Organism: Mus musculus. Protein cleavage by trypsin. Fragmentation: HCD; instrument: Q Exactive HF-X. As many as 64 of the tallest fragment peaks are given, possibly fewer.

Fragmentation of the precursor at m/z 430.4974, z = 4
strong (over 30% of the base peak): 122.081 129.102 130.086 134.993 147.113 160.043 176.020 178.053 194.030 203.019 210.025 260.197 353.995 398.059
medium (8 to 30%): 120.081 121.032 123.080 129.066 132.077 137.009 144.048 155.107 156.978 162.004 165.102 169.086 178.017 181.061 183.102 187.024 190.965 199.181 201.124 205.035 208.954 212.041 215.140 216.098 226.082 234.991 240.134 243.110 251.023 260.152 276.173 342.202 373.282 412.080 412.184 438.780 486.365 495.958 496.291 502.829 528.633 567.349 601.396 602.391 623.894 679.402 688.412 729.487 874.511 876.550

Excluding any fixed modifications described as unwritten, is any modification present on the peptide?
The answer is no.

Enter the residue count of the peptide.
Residue count: 14.

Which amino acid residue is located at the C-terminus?
It is lysine (K).

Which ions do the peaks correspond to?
[(147.113, "y1 +K"), (260.197, "y2 +L"), (373.282, "y3 +L"), (486.365, "y4 +L"), (601.396, "y5 +D"), (729.487, "y6 +K"), (876.550, "y7 +F"), (438.780, "y7^2"), (502.829, "y8^2 +K"), (567.349, "y9^2 +E"), (623.894, "y10^2 +L"), (688.412, "y11^2 +E"), (216.098, "b2 +TN"), (129.102, "y1-18"), (130.086, "y1-17"), (679.402, "y11-18^2"), (342.202, "internal-DLL"), (120.081, "imm. F")]

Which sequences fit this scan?
#1 TNQELEKFKDLLLK: 99%

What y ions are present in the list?
y1, y2, y3, y4, y5, y6, y7, y8, y9, y10 and y11.

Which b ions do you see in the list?
b2.